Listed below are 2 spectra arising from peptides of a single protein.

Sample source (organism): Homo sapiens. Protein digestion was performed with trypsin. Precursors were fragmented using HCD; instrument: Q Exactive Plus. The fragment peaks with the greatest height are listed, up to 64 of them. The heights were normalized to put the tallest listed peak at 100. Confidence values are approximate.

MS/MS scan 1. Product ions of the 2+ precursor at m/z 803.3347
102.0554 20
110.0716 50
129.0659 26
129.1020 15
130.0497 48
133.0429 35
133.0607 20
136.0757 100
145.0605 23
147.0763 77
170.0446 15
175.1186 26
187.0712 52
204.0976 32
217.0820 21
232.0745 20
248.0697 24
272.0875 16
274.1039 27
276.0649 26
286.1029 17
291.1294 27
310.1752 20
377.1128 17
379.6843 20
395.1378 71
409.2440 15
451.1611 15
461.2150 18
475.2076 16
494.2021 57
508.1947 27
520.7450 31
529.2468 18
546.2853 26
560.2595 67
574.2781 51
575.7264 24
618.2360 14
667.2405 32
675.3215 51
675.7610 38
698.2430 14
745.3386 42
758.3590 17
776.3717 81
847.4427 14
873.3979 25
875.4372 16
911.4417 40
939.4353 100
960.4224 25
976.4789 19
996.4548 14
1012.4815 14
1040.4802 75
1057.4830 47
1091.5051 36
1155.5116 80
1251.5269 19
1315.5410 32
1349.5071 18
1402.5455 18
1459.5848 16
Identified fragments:
- y1-H2O, 129.0659
- y1-NH3, 130.0497
- Imm-C(cam), 133.0429
- Imm-Y, 136.0757
- internal SG, 145.0605
- y1, 147.0763
- y2-NH3, 187.0712
- y2, 204.0976
- internal TD, 217.0820
- internal C[Carbamidomethyl]S, 248.0697
- y3-NH3, 274.1039
- internal DC[Carbamidomethyl], 276.0649
- y3, 291.1294
- internal TDC[Carbamidomethyl], 377.1128
- b7-H2O²⁺, 379.6843
- y4, 451.1611
- b8-H2O²⁺, 461.2150
- b4, 475.2076
- b9²⁺, 520.7450
- a5, 546.2853
- b5, 574.2781
- y6, 667.2405
- b6, 675.3215
- b7-H2O, 758.3590
- b7, 776.3717
- b8-CH4SO, 875.4372
- a8, 911.4417
- b8, 939.4353
- b9-CH4SO, 976.4789
- a9, 1012.4815
- b9, 1040.4802
- b10-CH4SO, 1091.5051
- b10, 1155.5116
- b11, 1315.5410
- b13, 1459.5848
Likeliest peptide: RGNM[Oxidation]VTTYTDC[Carbamidomethyl]SGQ 99%

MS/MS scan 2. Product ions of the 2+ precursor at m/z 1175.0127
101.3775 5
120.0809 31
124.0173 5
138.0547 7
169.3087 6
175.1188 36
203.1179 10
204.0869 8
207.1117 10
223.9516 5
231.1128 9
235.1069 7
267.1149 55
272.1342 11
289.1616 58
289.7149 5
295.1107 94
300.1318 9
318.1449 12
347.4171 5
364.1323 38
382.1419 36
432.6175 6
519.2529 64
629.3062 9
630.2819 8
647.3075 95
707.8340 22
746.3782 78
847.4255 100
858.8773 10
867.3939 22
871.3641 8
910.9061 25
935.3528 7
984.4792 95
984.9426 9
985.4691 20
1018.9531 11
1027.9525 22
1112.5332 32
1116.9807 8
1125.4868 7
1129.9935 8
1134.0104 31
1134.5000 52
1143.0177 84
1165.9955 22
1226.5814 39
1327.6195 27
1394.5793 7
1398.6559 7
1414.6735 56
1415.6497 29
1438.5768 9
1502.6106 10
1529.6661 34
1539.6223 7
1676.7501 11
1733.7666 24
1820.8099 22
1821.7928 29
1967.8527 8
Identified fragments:
- Imm-F, 120.0809
- y1, 175.1188
- internal FS-CO, 207.1117
- b2-CH4SO, 231.1128
- internal FS, 235.1069
- a2, 267.1149
- y2-NH3, 272.1342
- y2, 289.1616
- b2, 295.1107
- b3-CH4SO, 318.1449
- b3-H2O, 364.1323
- b3, 382.1419
- y4, 519.2529
- y5-H2O, 629.3062
- y5-NH3, 630.2819
- y5, 647.3075
- y12²⁺, 707.8340
- y6, 746.3782
- y7, 847.4255
- y15-NH3²⁺, 858.8773
- y15²⁺, 867.3939
- b8-CH4SO, 871.3641
- y16²⁺, 910.9061
- b8, 935.3528
- y8, 984.4792
- y18-H2O²⁺, 1018.9531
- y18²⁺, 1027.9525
- y9, 1112.5332
- prec-H2O²⁺, 1165.9955
- y10, 1226.5814
- y11, 1327.6195
- y12, 1414.6735
- b13, 1502.6106
- y13, 1529.6661
- y14, 1676.7501
- y15, 1733.7666
- y16, 1820.8099
- y17, 1967.8527
Likeliest peptide: M[Oxidation]FSFSGFDSTNQHTVQTENR 99%

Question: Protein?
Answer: DnaJ homolog subfamily B member 9 (DNAJB9, Q9UBS3).

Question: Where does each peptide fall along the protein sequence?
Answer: MFSFSGFDSTNQHTVQTENR (176-195), RGNMVTTYTDCSGQ (210-223).

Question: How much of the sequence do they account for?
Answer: 34 out of 223 residues (15%).